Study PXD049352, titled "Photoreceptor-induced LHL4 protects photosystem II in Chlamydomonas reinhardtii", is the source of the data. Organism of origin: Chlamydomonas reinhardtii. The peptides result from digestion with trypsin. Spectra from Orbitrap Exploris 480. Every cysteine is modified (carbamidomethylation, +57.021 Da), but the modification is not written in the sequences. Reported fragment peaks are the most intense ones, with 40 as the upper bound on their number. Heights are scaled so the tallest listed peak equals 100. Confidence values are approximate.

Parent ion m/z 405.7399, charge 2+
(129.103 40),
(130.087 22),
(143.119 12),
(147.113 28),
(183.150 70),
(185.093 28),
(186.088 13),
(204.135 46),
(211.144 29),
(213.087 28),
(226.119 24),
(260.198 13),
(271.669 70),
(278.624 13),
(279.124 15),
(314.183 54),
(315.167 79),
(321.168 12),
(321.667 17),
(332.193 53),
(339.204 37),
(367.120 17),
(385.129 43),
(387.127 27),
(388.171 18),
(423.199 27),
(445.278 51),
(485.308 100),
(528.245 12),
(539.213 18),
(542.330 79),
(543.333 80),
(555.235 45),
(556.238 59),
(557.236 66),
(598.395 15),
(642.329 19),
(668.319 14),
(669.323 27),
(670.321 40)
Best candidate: DPIPQLK (high, 95%)
Bonds covered: 4 of 6
From protein: Pyruvate dehydrogenase E1 component subunit alpha (CHLRE_02g099850v5, A0A2K3E272)
Residues: 383-389
Organism: Chlamydomonas reinhardtii
Residues the ladder does not order: D1-P2, P4-Q5
Ions assigned: 147.113: y1, 260.198: y2, 485.308: y4, 598.395: y5, 213.087: b2, 129.103: y1-H2O, 130.087: y1-NH3, 185.093: a2